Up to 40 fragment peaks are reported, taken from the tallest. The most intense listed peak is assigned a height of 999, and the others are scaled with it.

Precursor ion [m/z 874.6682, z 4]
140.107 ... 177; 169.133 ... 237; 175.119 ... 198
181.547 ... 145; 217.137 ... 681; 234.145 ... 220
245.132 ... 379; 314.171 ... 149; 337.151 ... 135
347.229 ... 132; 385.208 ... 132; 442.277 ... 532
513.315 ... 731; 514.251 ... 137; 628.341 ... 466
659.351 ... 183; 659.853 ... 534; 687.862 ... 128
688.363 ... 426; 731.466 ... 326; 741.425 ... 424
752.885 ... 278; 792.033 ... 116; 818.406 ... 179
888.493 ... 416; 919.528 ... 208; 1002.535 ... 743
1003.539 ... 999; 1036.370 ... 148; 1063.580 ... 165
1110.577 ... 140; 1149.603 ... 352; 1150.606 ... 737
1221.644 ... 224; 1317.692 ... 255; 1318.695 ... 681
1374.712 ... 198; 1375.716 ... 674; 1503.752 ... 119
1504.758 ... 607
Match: K[+56.0262]EAESC[+57.0215]DC[+57.0215]LQGFQLTHSLGGGTGSGMGTLLISK, 20%; or K[+56.0262]EAESC[+57.0215]DC[+57.0215]LQGFQLTHSLGGGTGSGMGTLLLSK, 20%
Mass alone cannot separate the I and L versions.
Measured neutral mass: 3494.644 Da
Fragment matches, taking the likeliest candidate:
731.47  y7+
1317.69  y15-H2O+
1221.64  y13+
234.15  y2+
919.53  y9+
659.35  y15-H2O++
1063.58  y11+
314.17  b2+
1036.37  b8+
514.25  b4+
347.23  y3+
385.21  b3+

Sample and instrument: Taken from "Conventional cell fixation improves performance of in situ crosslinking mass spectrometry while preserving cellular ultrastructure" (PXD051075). The study's record names Escherichia coli and Homo sapiens. Recorded for this sample: strain: A549; material: cells; treatment: 4% formaldehyde fixation; dose: 1 mM labeling reagent; time: 30 min labeling; medium: Ham's F-12K with 10% FBS. The digestion used trypsin. Fragmentation by HCD; spectra measured on Orbitrap Eclipse.